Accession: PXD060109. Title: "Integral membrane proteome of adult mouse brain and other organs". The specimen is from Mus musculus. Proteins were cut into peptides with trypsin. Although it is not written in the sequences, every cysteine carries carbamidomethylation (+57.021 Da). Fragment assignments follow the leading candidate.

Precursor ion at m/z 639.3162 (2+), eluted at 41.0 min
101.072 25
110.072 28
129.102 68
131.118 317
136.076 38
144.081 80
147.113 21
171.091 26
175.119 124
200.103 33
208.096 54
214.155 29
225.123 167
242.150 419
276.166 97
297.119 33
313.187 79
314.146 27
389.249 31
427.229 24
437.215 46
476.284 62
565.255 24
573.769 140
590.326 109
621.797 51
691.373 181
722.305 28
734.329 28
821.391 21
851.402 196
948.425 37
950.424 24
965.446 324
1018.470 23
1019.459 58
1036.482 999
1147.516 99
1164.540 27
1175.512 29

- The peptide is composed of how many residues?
  11 residues long.

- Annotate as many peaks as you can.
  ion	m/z
y1	175.119
y2	276.166
y3	389.249
y4	476.284
y5	590.326
y6	691.373
y7	851.402
y8	965.446
y9	1036.482
y10	1164.540
b2	242.150
b3	313.187
b4	427.229
y8-NH3	948.425
y9-H2O	1018.470
y9-NH3	1019.459
y10-NH3	1147.516
y10-H2O++	573.769
b2-NH3	225.123
a2	214.155
internal-QA	200.103
internal-QAN	314.146
imm. Q	101.072

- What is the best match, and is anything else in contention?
  LQANCTNSITR
Confidence in the match: very high, 99%

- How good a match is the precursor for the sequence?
  From the calculated m/z, 639.3170, an error of -1.2 ppm follows.